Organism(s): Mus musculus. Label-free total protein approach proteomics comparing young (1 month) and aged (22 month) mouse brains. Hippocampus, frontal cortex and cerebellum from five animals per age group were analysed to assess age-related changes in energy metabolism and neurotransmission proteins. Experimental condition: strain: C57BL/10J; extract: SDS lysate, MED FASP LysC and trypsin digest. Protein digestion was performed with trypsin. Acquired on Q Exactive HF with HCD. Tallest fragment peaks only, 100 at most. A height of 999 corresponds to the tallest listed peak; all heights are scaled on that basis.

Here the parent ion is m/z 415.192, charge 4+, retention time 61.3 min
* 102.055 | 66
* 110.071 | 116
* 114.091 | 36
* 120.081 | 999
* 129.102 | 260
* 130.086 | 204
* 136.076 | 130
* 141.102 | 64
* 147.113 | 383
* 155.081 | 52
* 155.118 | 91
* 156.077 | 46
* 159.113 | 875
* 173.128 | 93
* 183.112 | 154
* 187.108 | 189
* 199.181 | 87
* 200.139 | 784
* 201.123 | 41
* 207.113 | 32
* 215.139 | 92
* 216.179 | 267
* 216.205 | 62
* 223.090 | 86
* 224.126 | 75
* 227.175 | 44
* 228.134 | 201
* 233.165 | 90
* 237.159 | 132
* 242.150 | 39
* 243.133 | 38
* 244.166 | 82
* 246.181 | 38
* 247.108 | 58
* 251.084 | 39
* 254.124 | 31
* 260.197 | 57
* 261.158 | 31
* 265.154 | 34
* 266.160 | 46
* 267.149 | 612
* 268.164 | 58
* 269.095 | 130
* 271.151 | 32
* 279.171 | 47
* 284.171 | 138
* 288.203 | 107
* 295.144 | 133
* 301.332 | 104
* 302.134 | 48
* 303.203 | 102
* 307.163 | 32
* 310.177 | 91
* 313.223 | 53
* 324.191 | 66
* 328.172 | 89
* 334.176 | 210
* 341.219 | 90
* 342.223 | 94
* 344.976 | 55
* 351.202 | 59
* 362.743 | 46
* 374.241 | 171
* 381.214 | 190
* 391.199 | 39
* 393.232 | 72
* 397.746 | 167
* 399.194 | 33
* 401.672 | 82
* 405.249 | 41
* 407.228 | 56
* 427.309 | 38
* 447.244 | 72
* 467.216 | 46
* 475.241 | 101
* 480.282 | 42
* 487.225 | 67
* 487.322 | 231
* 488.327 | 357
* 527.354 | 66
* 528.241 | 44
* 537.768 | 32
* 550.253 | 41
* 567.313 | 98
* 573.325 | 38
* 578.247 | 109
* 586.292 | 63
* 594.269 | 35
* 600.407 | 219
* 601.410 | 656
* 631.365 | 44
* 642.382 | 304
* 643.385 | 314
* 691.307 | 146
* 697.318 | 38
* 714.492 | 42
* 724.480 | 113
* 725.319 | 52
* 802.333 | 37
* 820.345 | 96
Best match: NRGFCFLEYEDHK
Reliability: 0.99
Could also be: none close
PTMs: none
Chemical formula: C74H104N20O22S
Theoretical neutral mass: 1656.7355 Da
Bonds covered: 11 of 12
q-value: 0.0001
Observed mass: 1656.739 Da
Residues whose order the peaks leave open: N1-R2
Peak annotations: [(147.11, "y1"), (284.17, "y2"), (399.19, "y3"), (528.24, "y4"), (691.31, "y5"), (820.35, "y6"), (467.22, "y7++"), (271.15, "b2"), (328.17, "b3"), (475.24, "b4"), (578.25, "b5"), (725.32, "b6"), (129.10, "y1-H2O"), (130.09, "y1-NH3"), (266.16, "y2-H2O"), (267.15, "y2-NH3"), (802.33, "y6-H2O"), (401.67, "y6-H2O++"), (254.12, "b2-NH3"), (156.08, "b3-NH3++"), (447.24, "a4"), (550.25, "a5"), (102.06, "E immonium"), (110.07, "H immonium"), (120.08, "F immonium"), (136.08, "Y immonium")]
Further peaks fit a co-eluting peptide: NLILAGVK, 2+, precursor 414.27. Ions: b2 228.13, y2 246.18, y3 303.20, b3 341.22, y4 374.24, y5 487.32, y6 600.41